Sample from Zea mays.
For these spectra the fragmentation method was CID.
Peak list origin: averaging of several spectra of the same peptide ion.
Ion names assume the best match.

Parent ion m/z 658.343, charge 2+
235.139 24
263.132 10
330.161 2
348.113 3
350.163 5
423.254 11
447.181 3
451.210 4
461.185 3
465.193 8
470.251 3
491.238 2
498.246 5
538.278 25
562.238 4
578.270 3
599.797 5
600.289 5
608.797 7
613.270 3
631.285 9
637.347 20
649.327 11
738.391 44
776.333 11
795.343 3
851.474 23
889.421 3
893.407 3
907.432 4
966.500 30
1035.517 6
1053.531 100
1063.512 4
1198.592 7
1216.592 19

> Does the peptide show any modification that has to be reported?
Modifications to report: none.

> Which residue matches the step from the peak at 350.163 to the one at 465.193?
They sit 115.030 apart, and that matches aspartate (D) (residue mass 115.027).

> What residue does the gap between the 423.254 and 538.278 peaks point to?
The spacing comes out at 115.024. That corresponds to aspartate (D), residue mass 115.027.

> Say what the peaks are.
m/z 235.14: a2
m/z 263.13: b2
m/z 330.16: int DLT
m/z 350.16: b3
m/z 423.25: y3
m/z 447.18: b4-H2O
m/z 465.19: b4
m/z 491.24: int VDYL
m/z 538.28: y4
m/z 578.27: b5
m/z 599.80: y10-H2O++
m/z 600.29: y10-NH3++
m/z 608.80: y10++
m/z 637.35: y5
m/z 649.33: parent-H2O++
m/z 738.39: y6
m/z 851.47: y7
m/z 893.41: b8
m/z 966.50: y8
m/z 1035.52: y9-H2O
m/z 1053.53: y9
m/z 1198.59: y10-H2O
m/z 1216.59: y10

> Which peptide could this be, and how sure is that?
VYSDLTVDYLK - 0.99

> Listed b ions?
b2, b3, b4, b5 and b8.